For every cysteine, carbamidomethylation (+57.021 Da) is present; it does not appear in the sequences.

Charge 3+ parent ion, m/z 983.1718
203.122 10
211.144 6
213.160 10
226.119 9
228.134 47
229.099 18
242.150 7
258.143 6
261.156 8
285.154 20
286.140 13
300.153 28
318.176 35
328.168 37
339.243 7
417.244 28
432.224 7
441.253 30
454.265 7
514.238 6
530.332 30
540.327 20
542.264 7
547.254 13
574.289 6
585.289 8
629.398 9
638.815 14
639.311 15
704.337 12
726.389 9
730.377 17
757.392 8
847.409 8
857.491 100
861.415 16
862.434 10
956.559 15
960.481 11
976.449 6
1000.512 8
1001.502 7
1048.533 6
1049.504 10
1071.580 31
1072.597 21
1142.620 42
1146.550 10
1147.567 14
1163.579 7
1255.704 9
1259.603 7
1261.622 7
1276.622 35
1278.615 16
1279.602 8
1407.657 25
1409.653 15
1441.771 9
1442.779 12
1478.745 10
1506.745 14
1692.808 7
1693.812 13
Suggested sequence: NLGFDPLKDFEMVGEIADVPMVLVGNK
Posterior probability: 0.99
Also possible: n/a
Modifications: none
Matched intensity: 75%
Bond coverage: 20 of 26
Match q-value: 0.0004
Protein's organism: Cupriavidus metallidurans
Neutral mass: 2946.494 Da
Order not fixed by the main ion series: N1-L2, P6-L7, K8-D9, G14-E15, P20-M21, N26-K27
Peaks accounted for:
mz,ion
261.156,y2
318.176,y3
417.244,y4
530.332,y5
629.398,y6
857.491,y8
956.559,y9
1071.580,y10
1142.620,y11
1255.704,y12
1441.771,y14
228.134,b2
285.154,b3
432.224,b4
547.254,b5
757.392,b7
1000.512,b9
1147.567,b10
574.289,b10++
1276.622,b11
638.815,b11++
1407.657,b12
704.337,b12++
1506.745,b13
1692.808,b15
1259.603,b11-NH3
211.144,int(PL)
213.160,int(VL)
229.099,int(PM)
286.140,int(VGE)
300.153,int(GEI)
328.168,int(VPM)
441.253,int(PMVL)
454.265,int(DPLK)
730.377,int(PLKDFE)
639.311,b11++ 13C
1442.779,y14 13C
1693.812,b15 13C

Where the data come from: The sample was taken from Cupriavidus metallidurans CH34. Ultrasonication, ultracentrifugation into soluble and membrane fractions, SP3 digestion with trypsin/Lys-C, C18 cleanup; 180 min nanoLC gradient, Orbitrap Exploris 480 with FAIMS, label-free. Sample details: medium: Tris-buffered mineral salt medium with sodium gluconate. The protein sample was treated with trypsin for digestion. The instrument was Orbitrap Exploris 480, and the fragmentation method was HCD.